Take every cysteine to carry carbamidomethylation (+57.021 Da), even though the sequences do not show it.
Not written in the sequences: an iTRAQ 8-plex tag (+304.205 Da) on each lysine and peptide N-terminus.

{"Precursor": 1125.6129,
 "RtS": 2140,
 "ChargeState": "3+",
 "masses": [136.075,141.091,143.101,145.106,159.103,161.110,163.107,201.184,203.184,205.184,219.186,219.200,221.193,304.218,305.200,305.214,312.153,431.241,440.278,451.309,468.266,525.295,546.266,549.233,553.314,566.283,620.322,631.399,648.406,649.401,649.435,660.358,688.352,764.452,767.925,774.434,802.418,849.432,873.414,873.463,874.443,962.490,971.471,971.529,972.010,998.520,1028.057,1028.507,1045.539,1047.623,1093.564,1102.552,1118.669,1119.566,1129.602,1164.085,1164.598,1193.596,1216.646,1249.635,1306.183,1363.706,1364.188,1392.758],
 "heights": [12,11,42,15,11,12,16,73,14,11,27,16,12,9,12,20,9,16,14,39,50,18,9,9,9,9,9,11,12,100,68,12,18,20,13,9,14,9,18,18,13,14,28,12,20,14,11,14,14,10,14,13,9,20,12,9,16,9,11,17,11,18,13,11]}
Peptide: YGYNAATGKYEDLMAAGIIDPTK
ID confidence: confident, 99%
Elemental formula: C131[13C]21H240N35[15N]3O45S
Calculated monoisotopic mass: 3373.7996 Da
Mass error: +5.1 ppm
Share of listed intensity explained: 26%
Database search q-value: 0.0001
Peak assignments: [(136.075, "immonium Y"), (305.214, "whole tag"), (440.278, "a1"), (525.295, "b2"), (631.399, "y3-H2O"), (660.358, "a3"), (688.352, "b3"), (764.452, "y4"), (767.925, "b9^2"), (802.418, "b4"), (962.490, "b12-H2O^2"), (1028.507, "b7-NH3"), (1045.539, "b7"), (1047.623, "y7"), (1093.564, "b14^2"), (1102.552, "b8"), (1118.669, "y8"), (1164.598, "b16^2"), (1249.635, "b18^2"), (1306.183, "b19^2"), (1363.706, "b20^2")]

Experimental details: The origin of the sample is Arachis hypogaea. The sample: run type: fraction series; material: shell; extract: high-pH reversed-phase peptide fraction; itraq channels: mixed treatment conditions. Proteins were proteolysed with trypsin. Measurements were performed with TripleTOF 5600 as the instrument.